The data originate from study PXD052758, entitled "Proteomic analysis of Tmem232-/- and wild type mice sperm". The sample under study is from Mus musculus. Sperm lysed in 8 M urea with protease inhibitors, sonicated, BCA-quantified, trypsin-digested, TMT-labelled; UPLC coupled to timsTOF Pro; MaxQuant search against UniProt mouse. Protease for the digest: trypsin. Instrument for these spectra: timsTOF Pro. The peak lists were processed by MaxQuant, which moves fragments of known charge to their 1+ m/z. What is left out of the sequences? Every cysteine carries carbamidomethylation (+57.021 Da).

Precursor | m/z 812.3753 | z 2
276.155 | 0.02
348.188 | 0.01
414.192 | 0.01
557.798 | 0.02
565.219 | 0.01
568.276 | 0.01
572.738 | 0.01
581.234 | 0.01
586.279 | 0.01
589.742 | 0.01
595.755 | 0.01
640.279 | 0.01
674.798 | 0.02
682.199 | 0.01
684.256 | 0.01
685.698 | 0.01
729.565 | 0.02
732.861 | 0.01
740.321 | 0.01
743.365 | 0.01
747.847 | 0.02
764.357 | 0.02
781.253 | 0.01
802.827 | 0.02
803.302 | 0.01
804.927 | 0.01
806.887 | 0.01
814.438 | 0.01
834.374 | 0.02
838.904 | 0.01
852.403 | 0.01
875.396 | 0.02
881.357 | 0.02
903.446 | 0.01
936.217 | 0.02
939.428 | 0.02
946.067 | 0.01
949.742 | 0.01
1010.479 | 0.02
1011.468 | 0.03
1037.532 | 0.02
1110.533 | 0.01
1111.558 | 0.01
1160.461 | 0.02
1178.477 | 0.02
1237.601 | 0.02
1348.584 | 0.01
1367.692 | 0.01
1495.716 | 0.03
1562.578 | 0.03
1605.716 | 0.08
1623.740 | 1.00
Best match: EAGEQVASSPAEVAEK and a sodium ion in place of a proton (+21.982 Da), position not fixed by the fragments (possible, 40%)
Measured neutral mass: 1622.736 Da
Fragment assignments: 276.16: y2+, 852.40: y8+, 939.43: y9+, 1010.48: y10+, 1237.60: y12+, 747.85: y15++, 1178.48: b12+, 1348.58: b14+, 834.37: y8-H2O+, 1160.46: b12-H2O+, 1623.74: precursor+